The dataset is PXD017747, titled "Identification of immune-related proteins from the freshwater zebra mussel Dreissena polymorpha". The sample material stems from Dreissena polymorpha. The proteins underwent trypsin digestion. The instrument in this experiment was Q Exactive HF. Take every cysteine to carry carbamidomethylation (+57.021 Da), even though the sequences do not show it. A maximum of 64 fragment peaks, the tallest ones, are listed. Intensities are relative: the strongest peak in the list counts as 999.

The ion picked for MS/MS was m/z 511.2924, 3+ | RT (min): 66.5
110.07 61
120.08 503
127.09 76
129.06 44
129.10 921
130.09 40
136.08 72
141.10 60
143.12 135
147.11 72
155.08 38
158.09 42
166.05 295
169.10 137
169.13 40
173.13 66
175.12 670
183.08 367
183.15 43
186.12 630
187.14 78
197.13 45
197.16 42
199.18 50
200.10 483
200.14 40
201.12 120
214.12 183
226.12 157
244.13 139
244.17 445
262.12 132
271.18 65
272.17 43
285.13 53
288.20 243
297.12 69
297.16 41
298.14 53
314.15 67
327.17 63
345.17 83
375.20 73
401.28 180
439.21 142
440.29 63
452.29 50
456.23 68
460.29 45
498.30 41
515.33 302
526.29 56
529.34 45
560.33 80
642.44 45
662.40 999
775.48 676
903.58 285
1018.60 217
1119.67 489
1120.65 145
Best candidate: AQNVTDKIFNIIR
Estimated confidence: 0.99
Formula: C68H114N20O20
Mass error: +2.3 ppm
Intensity explained: 62%
Backbone bonds with an ion: 11 of 12
Source protein: DNA replication licensing factor MCM7 (MCM7, A0A9D4FU75)
Position in protein: 655-667
Order not fixed by the main ion series: A1-Q2
Fragment assignments: 120.08: Imm-F; 158.09: y1-NH3; 173.13: int VT-CO; 175.12: y1; 183.08: b2-NH3; 186.12: int NV-CO; 200.10: b2; 201.12: int VT; 214.12: int NV; 244.13: int DK; 262.12: int FN; 271.18: y2-NH3; 288.20: y2; 297.12: b3-NH3; 314.15: b3; 327.17: int TDK-H2O; 345.17: int TDK; 375.20: int IFN; 401.28: y3; 452.29: y7²⁺; 498.30: y4-NH3; 515.33: y4; 560.33: y9²⁺; 662.40: y5; 775.48: y6; 903.58: y7; 1018.60: y8